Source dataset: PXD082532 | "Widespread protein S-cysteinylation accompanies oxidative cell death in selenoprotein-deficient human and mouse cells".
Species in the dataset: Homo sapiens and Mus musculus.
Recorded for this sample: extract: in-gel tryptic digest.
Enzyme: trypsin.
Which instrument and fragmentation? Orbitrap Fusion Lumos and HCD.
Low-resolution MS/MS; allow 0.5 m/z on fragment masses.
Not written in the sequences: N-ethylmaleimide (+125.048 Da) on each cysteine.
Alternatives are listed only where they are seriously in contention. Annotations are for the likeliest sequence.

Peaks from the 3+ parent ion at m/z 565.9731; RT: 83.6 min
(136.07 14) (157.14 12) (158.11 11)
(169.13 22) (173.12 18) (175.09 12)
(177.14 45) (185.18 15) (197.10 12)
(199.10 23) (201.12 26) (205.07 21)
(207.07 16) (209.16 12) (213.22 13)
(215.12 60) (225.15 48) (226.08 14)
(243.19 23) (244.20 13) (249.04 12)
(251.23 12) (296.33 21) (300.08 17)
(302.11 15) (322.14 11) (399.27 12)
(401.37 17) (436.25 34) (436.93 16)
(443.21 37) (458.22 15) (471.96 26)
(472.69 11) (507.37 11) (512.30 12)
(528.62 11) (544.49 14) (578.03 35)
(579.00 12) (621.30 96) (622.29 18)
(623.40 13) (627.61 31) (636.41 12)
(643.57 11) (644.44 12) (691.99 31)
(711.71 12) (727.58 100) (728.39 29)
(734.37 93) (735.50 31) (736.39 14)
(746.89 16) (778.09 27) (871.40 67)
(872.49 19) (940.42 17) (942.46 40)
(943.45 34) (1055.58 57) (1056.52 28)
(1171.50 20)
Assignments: y1 +R 175.09, y5 507.37, y7 +GG 621.30, y8 +L 734.37, y9 +H 871.40, y9^2 436.25, y10 +A 942.46, y10^2 471.96, y11 +L 1055.58, y11^2 528.62, y12^2 +V 578.03, y13^2 +V 627.61, y14^2 +E 691.99, y15^2 +A 727.58, y16^2 +T 778.09, b2 +[Acetyl]-VT 243.19, b4 +AE 443.21, y1-H2O 157.14, b2-H2O 225.15, a2 215.12, y7 iso1 622.29, y8 iso1 735.50, y9 iso1 872.49, y11 iso1 1056.52
Assignment: [Acetyl]-VTAEVVLAHLGGGSTSR
Confidence in the match: very likely
Molecular formula: C72H122N22O25 | Calculated mass: 1694.8951 Da | Matched intensity: 59% | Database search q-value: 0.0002 | Source protein: Dolichyl-diphosphooligosaccharide--protein glycosyltransferase subunit 1 (RPN1, P04843) | Residues: 49-65 | Measured neutral mass: 1694.897 Da